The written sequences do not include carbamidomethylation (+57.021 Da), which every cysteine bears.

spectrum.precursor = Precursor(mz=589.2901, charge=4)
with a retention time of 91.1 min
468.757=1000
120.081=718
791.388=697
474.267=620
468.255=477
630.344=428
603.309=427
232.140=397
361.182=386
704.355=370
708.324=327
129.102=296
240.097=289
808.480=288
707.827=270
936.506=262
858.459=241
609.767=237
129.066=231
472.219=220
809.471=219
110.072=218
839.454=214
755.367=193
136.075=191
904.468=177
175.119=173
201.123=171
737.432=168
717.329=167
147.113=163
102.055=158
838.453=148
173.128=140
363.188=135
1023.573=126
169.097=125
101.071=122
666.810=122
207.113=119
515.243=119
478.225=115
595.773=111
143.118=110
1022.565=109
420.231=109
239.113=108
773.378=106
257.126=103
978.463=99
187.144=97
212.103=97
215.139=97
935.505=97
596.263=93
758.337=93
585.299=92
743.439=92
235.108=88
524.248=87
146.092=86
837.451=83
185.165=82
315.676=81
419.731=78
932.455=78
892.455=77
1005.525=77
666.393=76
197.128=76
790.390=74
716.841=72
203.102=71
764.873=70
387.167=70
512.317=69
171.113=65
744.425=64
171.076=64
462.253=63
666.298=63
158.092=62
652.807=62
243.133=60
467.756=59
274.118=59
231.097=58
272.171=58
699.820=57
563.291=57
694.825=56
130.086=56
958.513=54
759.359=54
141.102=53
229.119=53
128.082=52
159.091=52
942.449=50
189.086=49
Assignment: QQFSGIDEHGHLTISTELEGR
Conf.: 99%
Mods: none | Molecular formula: C100H156N30O36 | Intensity explained: 37% | Bonds covered: 11 of 20 | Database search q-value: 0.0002 | Protein: Nidogen-1 (Nid1, P10493) | Taxon: Mus musculus | Residues whose order the peaks leave open: F3-S4, G5-L12
Annotation:
m/z 120.081: Imm-F
m/z 791.388: y7
m/z 474.267: y4
m/z 603.309: y5
m/z 232.140: y2
m/z 361.182: y3
m/z 704.355: y6
m/z 240.097: b2-NH3
m/z 609.767: b11-H2O(2+)
m/z 110.072: Imm-H
m/z 904.468: y8
m/z 175.119: y1
m/z 717.329: b13-NH3(2+)
m/z 102.055: Imm-E
m/z 101.071: a1
m/z 239.113: b2-H2O
m/z 773.378: y7-H2O
m/z 257.126: b2
m/z 585.299: y5-H2O
m/z 932.455: y17(2+)
m/z 1005.525: y9
m/z 716.841: b13-H2O(2+)
m/z 387.167: b3-NH3
m/z 158.092: y1-NH3
Another precursor seems to contribute: KGVNLPGAAVDLPAVSEK, 3+, precursor 589.00. Ions: y1 147.113, y3 363.188, y4 462.253, b5 512.317, y6 630.344, b7 666.393, b8 737.432, y8 858.459, b11 1022.565

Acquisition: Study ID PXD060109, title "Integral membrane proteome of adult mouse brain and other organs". Sample species: Mus musculus. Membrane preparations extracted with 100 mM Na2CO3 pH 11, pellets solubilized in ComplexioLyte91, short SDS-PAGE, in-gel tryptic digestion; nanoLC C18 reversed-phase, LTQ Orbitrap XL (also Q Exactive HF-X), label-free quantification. Conditions of this sample: genotype: wild type; material: lung; extract: integral membrane fraction (carbonate-extracted); time: adult. Proteins were proteolysed with trypsin.